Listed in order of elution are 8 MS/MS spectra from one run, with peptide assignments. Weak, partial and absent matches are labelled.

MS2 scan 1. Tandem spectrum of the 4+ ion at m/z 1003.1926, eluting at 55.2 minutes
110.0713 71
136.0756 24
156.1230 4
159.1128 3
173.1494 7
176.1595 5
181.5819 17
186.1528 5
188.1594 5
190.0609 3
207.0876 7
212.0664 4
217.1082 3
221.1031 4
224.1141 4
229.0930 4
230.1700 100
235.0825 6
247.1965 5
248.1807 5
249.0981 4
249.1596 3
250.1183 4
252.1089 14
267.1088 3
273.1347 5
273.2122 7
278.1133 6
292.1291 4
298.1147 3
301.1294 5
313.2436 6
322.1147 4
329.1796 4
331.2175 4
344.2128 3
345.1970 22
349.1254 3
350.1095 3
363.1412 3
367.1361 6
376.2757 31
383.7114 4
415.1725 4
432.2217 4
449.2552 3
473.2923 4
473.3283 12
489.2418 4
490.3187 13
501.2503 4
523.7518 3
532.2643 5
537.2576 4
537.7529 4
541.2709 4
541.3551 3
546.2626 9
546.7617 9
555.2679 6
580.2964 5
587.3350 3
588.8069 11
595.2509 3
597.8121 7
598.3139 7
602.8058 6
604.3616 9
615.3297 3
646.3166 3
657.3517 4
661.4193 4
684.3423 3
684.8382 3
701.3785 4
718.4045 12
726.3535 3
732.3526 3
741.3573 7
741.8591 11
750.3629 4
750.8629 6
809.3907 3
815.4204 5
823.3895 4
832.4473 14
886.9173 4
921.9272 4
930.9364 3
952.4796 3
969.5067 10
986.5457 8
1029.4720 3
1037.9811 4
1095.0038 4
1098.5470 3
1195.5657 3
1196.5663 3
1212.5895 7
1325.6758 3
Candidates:
- [TMT6plex]-DSS[Phospho]RHSNNIYNYQS[Phospho]VDNHYINEHNNNNK[TMT6plex] isolated at M+1, 0.25
- [TMT6plex]-DSS[Phospho]RHSNNIYNY[Phospho]QSVDNHYINEHNNNNK[TMT6plex] isolated at M+1, 0.20
- [TMT6plex]-DS[Phospho]SRHSNNIYNYQS[Phospho]VDNHYINEHNNNNK[TMT6plex] isolated at M+1, 0.10
- [TMT6plex]-DSS[Phospho]RHSNNIYNYQSVDNHY[Phospho]INEHNNNNK[TMT6plex] isolated at M+1, 0.10
Marked peaks under the best match:
230.1700	whole tag
110.0713	Imm-H
376.2757	y1
136.0756	Imm-Y
345.1970	b1
832.4473	y5
490.3187	y2
718.4045	y4
969.5067	y6
604.3616	y3
1212.5895	y8
750.8629	b11-98^2 iso1
555.2679	b8-98^2
367.1361	DNH internal
815.4204	y5-17
701.3785	y4-17
415.1725	NHY internal
750.3629	b11-98^2
329.1796	b4-98^2
657.3517	b4-98
473.2923	y2-17
501.2503	b3-98
1325.6758	y9
952.4796	y6-17
1196.5663	y8-17 iso1
1098.5470	y7
1195.5657	y8-17
587.3350	y3-17
595.2509	b8-18^2

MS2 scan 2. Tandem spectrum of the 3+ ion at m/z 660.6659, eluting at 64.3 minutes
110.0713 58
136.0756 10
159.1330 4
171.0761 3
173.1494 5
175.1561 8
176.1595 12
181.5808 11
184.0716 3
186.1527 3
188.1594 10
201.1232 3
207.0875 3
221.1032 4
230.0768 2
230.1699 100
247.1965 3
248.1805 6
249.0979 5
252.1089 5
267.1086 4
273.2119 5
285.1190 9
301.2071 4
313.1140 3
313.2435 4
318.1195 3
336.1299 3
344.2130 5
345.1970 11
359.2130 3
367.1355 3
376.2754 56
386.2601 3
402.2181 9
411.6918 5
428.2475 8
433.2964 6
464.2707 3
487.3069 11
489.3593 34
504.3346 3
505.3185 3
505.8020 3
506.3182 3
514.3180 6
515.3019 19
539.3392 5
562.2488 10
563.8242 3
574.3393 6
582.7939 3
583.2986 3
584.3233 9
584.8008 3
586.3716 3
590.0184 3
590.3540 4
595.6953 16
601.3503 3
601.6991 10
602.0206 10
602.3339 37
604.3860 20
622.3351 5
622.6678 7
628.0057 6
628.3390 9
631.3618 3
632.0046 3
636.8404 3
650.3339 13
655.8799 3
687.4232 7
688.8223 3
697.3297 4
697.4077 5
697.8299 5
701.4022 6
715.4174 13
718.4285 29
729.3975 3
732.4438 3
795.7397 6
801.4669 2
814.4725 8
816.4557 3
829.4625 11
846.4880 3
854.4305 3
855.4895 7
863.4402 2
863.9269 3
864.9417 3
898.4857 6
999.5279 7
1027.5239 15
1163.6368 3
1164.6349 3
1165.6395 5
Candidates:
- [TMT6plex]-N[Deamidated]GLSINS[Phospho]EHNDLK[TMT6plex], 0.90
Modified residues: a TMT 6/10/11-plex tag on the N-terminus, deamidation on N1, phosphorylation on S7 and a TMT 6/10/11-plex tag on K13 | Calculated monoisotopic mass: 1978.9767 Da | Explained intensity: 63% | Stretches of unproven order: S7-E8
Marked peaks:
230.1699	whole tag
110.0713	Imm-H
376.2754	y1
602.3339	b4
489.3593	y2
718.4285	y4
604.3860	y3
515.3019	b3
1027.5239	b8-98
715.4174	b5
345.1970	b1
829.4625	b6
487.3069	a3
584.3233	b4-18
402.2181	b2
628.3390	precursor-98^3 iso1
428.2475	y5^2
687.4232	a5
855.4895	y5
701.4022	y4-17
898.4857	b7-98
628.0057	precursor-98^3
574.3393	a4
252.1089	HN internal
697.8299	b11-98^2 iso1
249.0979	EH-18 internal
697.4077	b5-18
267.1086	EH internal
697.3297	b11-98^2
367.1355	HND internal
583.2986	b9-98^2 iso1
582.7939	b9-98^2
201.1232	LS internal
586.3716	y3-18
801.4669	a6
230.0768	ND internal

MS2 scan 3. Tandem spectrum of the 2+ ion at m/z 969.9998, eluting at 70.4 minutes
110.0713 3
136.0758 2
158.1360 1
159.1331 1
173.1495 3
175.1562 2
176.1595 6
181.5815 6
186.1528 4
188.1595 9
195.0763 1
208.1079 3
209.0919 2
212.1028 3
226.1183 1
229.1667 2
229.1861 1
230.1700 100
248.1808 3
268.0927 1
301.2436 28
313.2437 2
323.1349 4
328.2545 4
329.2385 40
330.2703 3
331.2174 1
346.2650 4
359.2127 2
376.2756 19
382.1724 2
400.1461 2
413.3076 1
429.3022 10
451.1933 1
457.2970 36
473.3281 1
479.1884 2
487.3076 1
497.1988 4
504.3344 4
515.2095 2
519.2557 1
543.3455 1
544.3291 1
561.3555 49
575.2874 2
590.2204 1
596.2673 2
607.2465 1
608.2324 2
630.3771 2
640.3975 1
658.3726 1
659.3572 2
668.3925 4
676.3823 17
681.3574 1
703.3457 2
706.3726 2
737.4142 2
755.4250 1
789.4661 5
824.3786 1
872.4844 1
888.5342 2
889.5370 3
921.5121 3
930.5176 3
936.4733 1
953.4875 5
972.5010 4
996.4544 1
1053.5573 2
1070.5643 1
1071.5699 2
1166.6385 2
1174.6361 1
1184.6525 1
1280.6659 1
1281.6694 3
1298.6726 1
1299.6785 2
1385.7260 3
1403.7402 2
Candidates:
- [TMT6plex]-VQPNST[Phospho]DVLN[Deamidated]GQK[TMT6plex], 0.80
Marked peaks:
230.1700	whole tag
561.3555	y3
329.2385	b1
457.2970	b2
301.2436	a1
376.2756	y1
676.3823	y4
429.3022	a2
789.4661	y5
953.4875	b7-98
504.3344	y2
668.3925	b4
212.1028	PN internal
659.3572	y4-17
737.4142	b5-18
888.5342	y6
487.3076	y2-17
1280.6659	b10-98
544.3291	y3-17
543.3455	y3-18
640.3975	a4
658.3726	y4-18
226.1183	QP internal
755.4250	b5

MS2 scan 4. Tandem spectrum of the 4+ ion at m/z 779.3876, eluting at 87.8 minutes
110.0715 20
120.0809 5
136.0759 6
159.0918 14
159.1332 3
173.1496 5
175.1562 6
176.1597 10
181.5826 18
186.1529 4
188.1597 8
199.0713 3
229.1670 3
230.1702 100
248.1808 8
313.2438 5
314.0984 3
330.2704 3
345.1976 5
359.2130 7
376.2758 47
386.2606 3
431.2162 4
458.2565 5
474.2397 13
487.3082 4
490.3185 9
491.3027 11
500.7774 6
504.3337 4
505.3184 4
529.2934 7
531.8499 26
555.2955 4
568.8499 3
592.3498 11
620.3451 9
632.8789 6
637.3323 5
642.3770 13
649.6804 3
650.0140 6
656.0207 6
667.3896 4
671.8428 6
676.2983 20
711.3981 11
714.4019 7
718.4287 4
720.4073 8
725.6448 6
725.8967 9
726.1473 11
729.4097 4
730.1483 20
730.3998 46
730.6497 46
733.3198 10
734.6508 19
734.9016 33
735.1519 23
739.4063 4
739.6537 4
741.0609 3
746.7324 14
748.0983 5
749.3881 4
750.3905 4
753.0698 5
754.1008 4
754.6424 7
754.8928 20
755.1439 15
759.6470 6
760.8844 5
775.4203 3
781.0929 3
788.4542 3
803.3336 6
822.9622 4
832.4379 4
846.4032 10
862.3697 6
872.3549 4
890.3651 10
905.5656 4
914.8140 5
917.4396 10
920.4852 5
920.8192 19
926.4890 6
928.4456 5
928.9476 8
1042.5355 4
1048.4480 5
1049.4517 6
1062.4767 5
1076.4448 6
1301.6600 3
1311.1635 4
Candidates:
- [TMT6plex]-EDSDGLALSRS[Phospho]LES[Phospho]SDIK[TMT6plex]SEK[TMT6plex] isolated at M+1, 0.80
- [TMT6plex]-EDSDGLALS[Phospho]RSLES[Phospho]SDIK[TMT6plex]SEK[TMT6plex] isolated at M+1, 0.10
- [TMT6plex]-EDSDGLALSRS[Phospho]LESS[Phospho]DIK[TMT6plex]SEK[TMT6plex] isolated at M+1, 0.10
Marked peaks under the best match:
230.1702	whole tag
376.2758	y1
531.8499	y5^2
754.8928	precursor-98^4 iso1
676.2983	b4
755.1439	precursor-98^4 iso2
474.2397	b2
592.3498	y3
846.4032	b6
733.3198	b5
917.4396	b7
754.6424	precursor-98^4
359.2130	b1
671.8428	b11-98^2
632.8789	y7^2
637.3323	b10^2
667.3896	y8-98^2
505.3184	y2
487.3082	y2-18
788.4542	y10-98^2

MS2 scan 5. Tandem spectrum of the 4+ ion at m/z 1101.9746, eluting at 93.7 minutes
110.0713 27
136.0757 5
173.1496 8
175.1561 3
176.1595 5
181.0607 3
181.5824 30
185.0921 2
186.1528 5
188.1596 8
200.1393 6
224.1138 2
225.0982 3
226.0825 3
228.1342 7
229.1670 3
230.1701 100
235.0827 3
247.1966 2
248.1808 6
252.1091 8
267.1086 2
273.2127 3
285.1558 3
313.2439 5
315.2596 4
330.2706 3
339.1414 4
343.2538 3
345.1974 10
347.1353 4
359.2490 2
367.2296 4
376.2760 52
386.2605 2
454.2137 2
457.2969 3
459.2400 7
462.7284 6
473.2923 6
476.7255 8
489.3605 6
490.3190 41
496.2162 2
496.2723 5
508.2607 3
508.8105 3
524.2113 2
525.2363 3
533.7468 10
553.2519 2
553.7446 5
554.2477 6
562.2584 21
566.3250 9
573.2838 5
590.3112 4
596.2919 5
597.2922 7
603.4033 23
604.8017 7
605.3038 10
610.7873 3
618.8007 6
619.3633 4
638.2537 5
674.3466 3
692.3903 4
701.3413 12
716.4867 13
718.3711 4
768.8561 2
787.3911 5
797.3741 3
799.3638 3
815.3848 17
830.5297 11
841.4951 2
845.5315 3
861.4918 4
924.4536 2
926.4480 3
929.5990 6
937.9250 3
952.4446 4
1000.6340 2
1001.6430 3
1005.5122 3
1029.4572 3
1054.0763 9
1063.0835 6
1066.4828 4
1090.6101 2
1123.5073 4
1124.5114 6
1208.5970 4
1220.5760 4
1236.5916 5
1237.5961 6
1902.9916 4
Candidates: none found

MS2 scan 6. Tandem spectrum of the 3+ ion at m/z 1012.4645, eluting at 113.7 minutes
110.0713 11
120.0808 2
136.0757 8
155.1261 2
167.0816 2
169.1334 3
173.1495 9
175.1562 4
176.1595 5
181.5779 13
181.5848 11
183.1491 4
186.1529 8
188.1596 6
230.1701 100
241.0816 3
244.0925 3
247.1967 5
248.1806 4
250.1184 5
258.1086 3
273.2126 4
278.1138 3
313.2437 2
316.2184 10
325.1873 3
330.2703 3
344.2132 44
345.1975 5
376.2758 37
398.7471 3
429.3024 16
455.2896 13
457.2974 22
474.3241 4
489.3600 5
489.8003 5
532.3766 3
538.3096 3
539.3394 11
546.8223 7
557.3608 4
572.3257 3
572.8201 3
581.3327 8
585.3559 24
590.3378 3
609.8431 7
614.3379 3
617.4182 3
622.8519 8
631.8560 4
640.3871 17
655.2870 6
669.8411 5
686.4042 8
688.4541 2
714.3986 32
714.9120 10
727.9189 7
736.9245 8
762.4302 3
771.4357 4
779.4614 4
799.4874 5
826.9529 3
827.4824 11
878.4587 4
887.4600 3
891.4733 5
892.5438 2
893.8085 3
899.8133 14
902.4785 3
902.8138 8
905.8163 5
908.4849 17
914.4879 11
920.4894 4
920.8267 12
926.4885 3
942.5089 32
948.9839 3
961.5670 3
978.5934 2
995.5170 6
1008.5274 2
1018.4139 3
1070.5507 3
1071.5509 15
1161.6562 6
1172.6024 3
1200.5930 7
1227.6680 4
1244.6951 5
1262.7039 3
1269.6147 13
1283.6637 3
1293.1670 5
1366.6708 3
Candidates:
- [TMT6plex]-NIQEIDEES[Phospho]PLT[Phospho]SNS[Phospho]LRTYK[TMT6plex], 0.80
- [TMT6plex]-NIQEIDEES[Phospho]PLTS[Phospho]NS[Phospho]LRTYK[TMT6plex], 0.15
Marked peaks under the best match:
230.1701	whole tag
344.2132	b1
376.2758	y1
714.3986	b4
942.5089	b6
585.3559	b3
457.2974	b2
640.3871	y3
429.3024	a2
1071.5509	b7
1269.6147	b9-98
455.2896	y5^2
827.4824	b5
539.3394	y2
316.2184	a1
136.0757	Imm-Y
686.4042	a4
546.8223	y7-98^2
1200.5930	b8
489.8003	y6-98^2
799.4874	a5
557.3608	a3
779.4614	y4-17
398.7471	y4^2
258.1086	QE internal
1172.6024	y7-18
590.3378	y8-98^2
1366.6708	b10-98
892.5438	y5-17
978.5934	y6-98

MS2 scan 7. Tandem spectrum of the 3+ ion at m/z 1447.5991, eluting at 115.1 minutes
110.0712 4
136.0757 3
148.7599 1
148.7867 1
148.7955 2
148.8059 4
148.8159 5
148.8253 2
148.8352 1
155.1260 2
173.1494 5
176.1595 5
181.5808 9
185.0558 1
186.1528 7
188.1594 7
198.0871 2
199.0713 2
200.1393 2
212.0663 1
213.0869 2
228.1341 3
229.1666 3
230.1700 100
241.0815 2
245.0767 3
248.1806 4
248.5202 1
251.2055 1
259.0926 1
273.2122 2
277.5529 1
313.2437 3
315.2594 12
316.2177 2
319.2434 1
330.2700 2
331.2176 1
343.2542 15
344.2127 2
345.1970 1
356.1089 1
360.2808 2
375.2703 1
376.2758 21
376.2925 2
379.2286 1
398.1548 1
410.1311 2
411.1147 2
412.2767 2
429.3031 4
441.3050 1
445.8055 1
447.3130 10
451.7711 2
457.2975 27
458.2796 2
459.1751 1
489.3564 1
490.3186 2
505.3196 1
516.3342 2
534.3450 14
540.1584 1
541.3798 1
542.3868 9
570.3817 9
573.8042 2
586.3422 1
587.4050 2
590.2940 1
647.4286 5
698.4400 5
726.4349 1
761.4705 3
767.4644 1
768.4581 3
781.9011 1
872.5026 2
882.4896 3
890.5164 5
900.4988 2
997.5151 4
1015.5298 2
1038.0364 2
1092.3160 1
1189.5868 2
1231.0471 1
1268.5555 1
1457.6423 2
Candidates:
- [TMT6plex]-INIQSDDEEEDEDDDEK[TMT6plex]LS[Phospho]T[Phospho]DDS[Phospho]DENISAK[TMT6plex], 0.70
Marked peaks:
230.1700	whole tag
457.2975	b2
376.2758	y1
343.2542	b1
534.3450	y3
315.2594	a1
447.3130	y2
542.3868	a3
570.3817	b3
698.4400	b4
647.4286	y4
890.5164	y6
429.3031	a2
997.5151	b7-18
761.4705	y5
882.4896	b6-18
872.5026	y6-18
900.4988	b6
516.3342	y3-18
1015.5298	b7
1189.5868	y9-98
767.4644	b5-18
1231.0471	b17-17^2

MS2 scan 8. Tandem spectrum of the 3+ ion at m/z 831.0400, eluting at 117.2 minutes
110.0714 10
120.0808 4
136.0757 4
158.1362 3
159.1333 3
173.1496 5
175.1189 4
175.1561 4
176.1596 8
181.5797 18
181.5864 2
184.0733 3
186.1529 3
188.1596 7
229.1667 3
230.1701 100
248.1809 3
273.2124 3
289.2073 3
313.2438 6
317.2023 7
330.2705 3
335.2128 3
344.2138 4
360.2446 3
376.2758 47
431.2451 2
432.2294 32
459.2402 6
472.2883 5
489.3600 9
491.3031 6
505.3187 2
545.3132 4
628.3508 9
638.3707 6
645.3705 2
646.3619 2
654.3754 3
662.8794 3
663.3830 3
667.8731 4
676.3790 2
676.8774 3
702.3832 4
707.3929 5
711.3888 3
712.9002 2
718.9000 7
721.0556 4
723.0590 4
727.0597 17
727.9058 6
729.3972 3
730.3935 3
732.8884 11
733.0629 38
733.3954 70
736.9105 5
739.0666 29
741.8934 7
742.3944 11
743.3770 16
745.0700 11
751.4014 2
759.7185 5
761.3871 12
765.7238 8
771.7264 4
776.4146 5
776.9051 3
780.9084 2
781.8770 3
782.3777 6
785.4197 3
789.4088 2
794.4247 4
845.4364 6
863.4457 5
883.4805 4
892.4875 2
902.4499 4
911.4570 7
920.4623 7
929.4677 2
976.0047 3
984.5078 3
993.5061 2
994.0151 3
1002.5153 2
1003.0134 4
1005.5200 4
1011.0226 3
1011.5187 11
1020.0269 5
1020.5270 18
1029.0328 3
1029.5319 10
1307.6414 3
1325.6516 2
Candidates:
- [TMT6plex]-SDLTDFS[Phospho]K[TMT6plex]S[Phospho]SS[Phospho]FDK[TMT6plex], 0.45
- [TMT6plex]-SDLTDFSK[TMT6plex]S[Phospho]S[Phospho]S[Phospho]FDK[TMT6plex], 0.25
- [TMT6plex]-SDLTDFS[Phospho]K[TMT6plex]SS[Phospho]S[Phospho]FDK[TMT6plex], 0.20
- [TMT6plex]-SDLTDFS[Phospho]K[TMT6plex]S[Phospho]S[Phospho]SFDK[TMT6plex], 0.10
Marked peaks under the best match:
230.1701	whole tag
733.3954	a5
376.2758	y1
432.2294	b2
743.3770	b5-18
761.3871	b5
628.3508	b4-18
317.2023	b1
491.3031	y2
638.3707	y3
707.3929	y4-98
545.3132	b3
120.0808	Imm-F
794.4247	y5-98
667.8731	b8-98^2
289.2073	a1
646.3619	b4

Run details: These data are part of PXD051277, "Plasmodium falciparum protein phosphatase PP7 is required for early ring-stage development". Sample source (organism): Plasmodium falciparum 3D7. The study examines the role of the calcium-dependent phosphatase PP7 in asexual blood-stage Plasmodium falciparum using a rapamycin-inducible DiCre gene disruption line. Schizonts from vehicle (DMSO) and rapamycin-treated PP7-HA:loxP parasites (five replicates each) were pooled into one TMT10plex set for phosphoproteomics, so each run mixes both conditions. Recorded for this sample: strain: 3D7 DiCre PP7-HA:loxP; material: schizonts (saponin-lysed parasite pellet); medium: RPMI 1640 with Albumax II in human erythrocytes; extract: SMOAC phosphopeptide enrichment, basic reversed-phase fractionation; tmt channels: vehicle (DMSO) vs rapamycin-induced PP7 disruption, 5 each; fraction: fraction 4. Proteolysis was carried out with trypsin. Acquired on Orbitrap Eclipse with HCD.